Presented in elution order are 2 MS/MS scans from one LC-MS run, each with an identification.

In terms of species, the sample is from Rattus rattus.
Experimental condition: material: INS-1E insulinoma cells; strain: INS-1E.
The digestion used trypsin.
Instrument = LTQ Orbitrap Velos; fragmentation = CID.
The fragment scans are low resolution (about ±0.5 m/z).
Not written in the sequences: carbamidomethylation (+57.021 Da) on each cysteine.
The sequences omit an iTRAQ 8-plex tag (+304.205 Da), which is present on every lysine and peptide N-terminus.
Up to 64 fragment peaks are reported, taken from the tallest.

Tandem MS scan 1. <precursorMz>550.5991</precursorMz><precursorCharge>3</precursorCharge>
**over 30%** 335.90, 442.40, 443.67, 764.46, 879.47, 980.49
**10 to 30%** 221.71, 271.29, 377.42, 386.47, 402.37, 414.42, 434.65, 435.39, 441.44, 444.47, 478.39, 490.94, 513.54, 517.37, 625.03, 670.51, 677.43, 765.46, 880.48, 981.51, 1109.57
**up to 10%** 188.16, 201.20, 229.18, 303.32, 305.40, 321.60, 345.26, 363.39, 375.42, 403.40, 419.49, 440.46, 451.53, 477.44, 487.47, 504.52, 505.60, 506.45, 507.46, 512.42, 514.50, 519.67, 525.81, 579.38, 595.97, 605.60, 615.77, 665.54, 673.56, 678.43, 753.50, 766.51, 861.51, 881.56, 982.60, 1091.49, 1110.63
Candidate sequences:
* HVETN(+0.98)SCDVQR: 99%
Cleavages seen: 9 of 10
Fragment matches: 221.71 [b1^2+] | 271.29 [b2^2+] | 303.32 [y2] | 335.90 [b3^2+] | 386.47 [b4^2+] | 402.37 [y3] | 403.40 [y3 M+1] | 414.42 [a1] | 440.46 [y7^2+] | 442.40 [b1] | 443.67 [b5^2+] | 478.39 [b6-H2O^2+] | 487.47 [b6^2+] | 490.94 [y8^2+] | 513.54 [a2] | 517.37 [y4] | 595.97 [y10-H2O^2+] | 625.03 [b8^2+] | 665.54 [b9-H2O^2+] | 670.51 [b3] | 677.43 [y5] | 678.43 [y5 M+1] | 753.50 [b4-H2O] | 764.46 [y6] | 765.46 [y6 M+1] | 861.51 [y7-H2O] | 879.47 [y7] | 880.48 [y7 M+1] | 980.49 [y8] | 981.51 [y8 M+1] | 1109.57 [y9] | 1110.63 [y9 M+1]

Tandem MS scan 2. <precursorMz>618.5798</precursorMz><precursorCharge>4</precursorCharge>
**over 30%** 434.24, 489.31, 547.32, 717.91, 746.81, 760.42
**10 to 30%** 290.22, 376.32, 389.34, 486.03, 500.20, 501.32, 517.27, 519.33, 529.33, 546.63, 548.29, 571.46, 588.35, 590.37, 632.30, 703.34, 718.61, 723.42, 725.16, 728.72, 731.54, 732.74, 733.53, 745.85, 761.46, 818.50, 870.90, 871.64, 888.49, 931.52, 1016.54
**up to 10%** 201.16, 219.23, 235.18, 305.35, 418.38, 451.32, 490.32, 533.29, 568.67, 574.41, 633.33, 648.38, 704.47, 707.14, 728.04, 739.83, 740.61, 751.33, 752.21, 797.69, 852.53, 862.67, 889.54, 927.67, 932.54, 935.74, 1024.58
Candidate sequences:
* ALIEM(+31.99)EKQQQDQVDR: 85%
* something else: 15%
Cleavages seen: 12 of 14
Fragment matches: 290.22 [y2] | 376.32 [b1] | 389.34 [y3] | 489.31 [b2] | 490.32 [b2 M+1] | 517.27 [y4] | 574.41 [a3] | 632.30 [y5] | 633.33 [y5 M+1] | 725.16 [y9^2+] | 728.72 [b7^2+] | 731.54 [b4] | 760.42 [y6] | 761.46 [y6 M+1] | 870.90 [y11^2+] | 888.49 [y7] | 889.54 [y7 M+1] | 935.74 [y12^2+] | 1016.54 [y8]